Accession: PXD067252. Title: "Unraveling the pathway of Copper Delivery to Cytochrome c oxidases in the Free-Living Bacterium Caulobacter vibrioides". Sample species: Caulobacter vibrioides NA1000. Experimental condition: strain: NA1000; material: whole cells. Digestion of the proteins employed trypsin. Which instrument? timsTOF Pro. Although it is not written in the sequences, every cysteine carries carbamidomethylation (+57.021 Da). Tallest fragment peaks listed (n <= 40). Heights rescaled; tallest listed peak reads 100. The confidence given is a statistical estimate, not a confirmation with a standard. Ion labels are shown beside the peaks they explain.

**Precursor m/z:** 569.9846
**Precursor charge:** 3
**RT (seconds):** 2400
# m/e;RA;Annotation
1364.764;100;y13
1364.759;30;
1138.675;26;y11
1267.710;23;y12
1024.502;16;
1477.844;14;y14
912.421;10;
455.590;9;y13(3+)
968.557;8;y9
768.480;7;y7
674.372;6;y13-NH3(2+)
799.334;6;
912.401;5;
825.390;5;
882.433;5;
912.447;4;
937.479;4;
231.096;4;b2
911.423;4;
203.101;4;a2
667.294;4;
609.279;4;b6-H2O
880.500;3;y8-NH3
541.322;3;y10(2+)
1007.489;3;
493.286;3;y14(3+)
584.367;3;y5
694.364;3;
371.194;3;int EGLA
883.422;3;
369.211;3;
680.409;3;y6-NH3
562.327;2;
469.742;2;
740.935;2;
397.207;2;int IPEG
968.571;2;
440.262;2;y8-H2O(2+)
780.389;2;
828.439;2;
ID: TEIPEGLAEALGVRPR
Match confidence: 0.99
Modifications: none | Precursor error: +0.3 ppm | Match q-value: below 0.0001 | Protein's organism: Caulobacter vibrioides